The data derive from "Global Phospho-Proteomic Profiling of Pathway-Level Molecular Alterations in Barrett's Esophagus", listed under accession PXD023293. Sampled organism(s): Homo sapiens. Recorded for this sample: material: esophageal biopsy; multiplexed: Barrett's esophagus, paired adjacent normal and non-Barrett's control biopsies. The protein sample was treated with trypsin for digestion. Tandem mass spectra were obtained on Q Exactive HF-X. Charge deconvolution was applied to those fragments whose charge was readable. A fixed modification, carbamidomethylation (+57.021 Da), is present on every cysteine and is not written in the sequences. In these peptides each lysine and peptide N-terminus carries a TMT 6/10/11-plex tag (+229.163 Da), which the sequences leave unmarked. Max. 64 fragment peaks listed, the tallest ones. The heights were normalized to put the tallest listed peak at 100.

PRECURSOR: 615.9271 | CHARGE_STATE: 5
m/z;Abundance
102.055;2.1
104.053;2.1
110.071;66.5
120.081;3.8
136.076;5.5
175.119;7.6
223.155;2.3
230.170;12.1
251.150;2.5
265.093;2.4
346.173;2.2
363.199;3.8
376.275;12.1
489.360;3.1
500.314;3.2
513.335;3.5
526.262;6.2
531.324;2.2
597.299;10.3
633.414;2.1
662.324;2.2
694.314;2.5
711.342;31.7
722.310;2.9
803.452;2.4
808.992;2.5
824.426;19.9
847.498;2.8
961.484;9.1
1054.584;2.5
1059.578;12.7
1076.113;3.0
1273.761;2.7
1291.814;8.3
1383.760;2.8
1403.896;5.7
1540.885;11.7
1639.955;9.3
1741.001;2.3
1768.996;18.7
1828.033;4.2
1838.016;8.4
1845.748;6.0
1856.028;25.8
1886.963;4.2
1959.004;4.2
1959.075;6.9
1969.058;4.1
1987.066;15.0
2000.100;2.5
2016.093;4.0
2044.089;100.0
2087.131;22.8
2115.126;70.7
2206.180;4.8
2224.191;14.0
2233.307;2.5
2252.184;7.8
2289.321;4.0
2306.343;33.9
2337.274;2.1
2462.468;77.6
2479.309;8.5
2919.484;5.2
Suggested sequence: NRPGSALEKEVESMGAHLNAYSTR - 99%
Modifications: only the fixed ones; Protein: Cytochrome b-c1 complex subunit 1, mitochondrial (UQCRC1, P31930); Location: 103-126; Order taken from the database: N1-R2, P3-E8, K9-E10, S22-T23
Fragment assignments:
102.06 → imm E
104.05 → imm M
110.07 → imm H
136.08 → imm Y
175.12 → y1
223.16 → int(HL-CO)
230.17 → tag ion
251.15 → int(HL)
346.17 → y3-NH3
363.20 → y3
500.31 → b2
526.26 → y4
597.30 → y5
694.31 → y6-NH3
711.34 → y6
824.43 → y7
961.48 → y8
1054.58 → b8
1540.89 → b10
1639.96 → b11
1741.00 → a12
1769.00 → b12
1828.03 → a13
1838.02 → b13-H2O
1856.03 → b13
1959.08 → a14
1969.06 → b14-H2O
1987.07 → b14
2016.09 → a15
2044.09 → b15
2087.13 → a16
2115.13 → b16
2224.19 → a17
2252.18 → b17
2479.31 → b19